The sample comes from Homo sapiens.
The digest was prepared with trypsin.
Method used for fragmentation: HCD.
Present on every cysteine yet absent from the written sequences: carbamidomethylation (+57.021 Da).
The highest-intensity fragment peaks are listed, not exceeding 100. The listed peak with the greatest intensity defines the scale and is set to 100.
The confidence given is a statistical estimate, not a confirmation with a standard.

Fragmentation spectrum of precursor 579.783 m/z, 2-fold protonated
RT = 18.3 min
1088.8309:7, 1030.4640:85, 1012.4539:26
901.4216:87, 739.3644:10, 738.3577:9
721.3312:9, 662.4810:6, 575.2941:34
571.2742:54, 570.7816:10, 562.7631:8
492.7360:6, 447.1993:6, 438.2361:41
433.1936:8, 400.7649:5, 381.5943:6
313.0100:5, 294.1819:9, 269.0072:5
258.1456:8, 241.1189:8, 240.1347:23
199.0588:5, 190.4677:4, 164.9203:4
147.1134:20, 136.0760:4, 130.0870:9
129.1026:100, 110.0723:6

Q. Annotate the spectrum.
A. 129.1026 y1-H2O, 901.4216 y7, 1030.4640 y8, 571.2742 precursor-NH3^2, 438.2361 y4, 575.2941 y5, 1012.4539 b8, 240.1347 b2-H2O, 147.1134 y1, 570.7816 precursor-H2O^2, 721.3312 b5, 130.0870 y1-NH3, 738.3577 y6, 294.1819 y2, 258.1456 b2, 433.1936 b7^2, 241.1189 b2-NH3, 110.0723 H immonium, 136.0760 Y immonium

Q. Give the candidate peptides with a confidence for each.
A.
1) KEYYHGSFK: 99%

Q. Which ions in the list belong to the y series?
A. y1, y2, y4, y5, y6, y7 and y8.

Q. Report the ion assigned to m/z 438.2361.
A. The ion observed at m/z 438.2361 is y4. It represents the last 4 residues (GSFK), charge 1+.

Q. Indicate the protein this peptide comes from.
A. Transmembrane protease serine 11A (TMPRSS11A, Q6ZMR5), residues 48 to 56.

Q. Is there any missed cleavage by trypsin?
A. The sequence shows 1: after K1.